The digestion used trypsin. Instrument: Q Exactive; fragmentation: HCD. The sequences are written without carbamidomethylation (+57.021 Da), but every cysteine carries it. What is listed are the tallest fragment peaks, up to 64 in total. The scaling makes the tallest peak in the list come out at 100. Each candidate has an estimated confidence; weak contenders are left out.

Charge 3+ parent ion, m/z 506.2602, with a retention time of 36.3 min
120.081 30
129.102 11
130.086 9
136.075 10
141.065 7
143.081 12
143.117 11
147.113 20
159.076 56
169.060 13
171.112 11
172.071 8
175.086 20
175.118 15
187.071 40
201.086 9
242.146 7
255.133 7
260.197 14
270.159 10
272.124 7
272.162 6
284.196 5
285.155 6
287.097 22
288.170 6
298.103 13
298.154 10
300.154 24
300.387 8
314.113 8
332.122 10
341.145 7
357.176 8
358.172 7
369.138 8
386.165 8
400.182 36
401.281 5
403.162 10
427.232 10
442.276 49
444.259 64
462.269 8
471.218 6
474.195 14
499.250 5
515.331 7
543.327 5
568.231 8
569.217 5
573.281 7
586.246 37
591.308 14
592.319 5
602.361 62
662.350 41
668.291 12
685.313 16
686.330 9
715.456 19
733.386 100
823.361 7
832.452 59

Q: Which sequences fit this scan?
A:
1. DALGNDVVAAEW[Oxidation]LK	90%

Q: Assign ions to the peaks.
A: 147.113 [y1+], 260.197 [y2+], 462.269 [y3+], 591.308 [y4+], 662.350 [y5+], 733.386 [y6+], 832.452 [y7+], 187.071 [b2+], 300.154 [b3+], 357.176 [b4+], 471.218 [b5+], 586.246 [b6+], 685.313 [b7+], 129.102 [y1-H2O+], 130.086 [y1-NH3+], 444.259 [y3-H2O+], 169.060 [b2-H2O+], 568.231 [b6-H2O+], 569.217 [b6-NH3+], 668.291 [b7-NH3+], 159.076 [a2+], 272.162 [a3+], 143.081 [int(AA)], 143.117 [int(LG-CO)], 171.112 [int(LG)], 172.071 [int(GN)], 201.086 [int(AE)], 272.124 [int(AAE)], 285.155 [int(LGN)], 287.097 [int(GND)], 314.113 [int(EW[Oxidation]-H2O)], 332.122 [int(EW[Oxidation])], 386.165 [int(GNDV)], 400.182 [int(LGND)], 403.162 [int(AEW[Oxidation])], 474.195 [int(AAEW[Oxidation])]

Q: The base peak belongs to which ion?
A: Identity of m/z 733.386: y6+ - the last 6 residues (AAEWLK), charge 1+.

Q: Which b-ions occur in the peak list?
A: b2, b3, b4, b5, b6 and b7.

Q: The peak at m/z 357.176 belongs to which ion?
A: The peak at m/z 357.176 is the ion b4+, which here means the first 4 residues (DALG), charge 1+.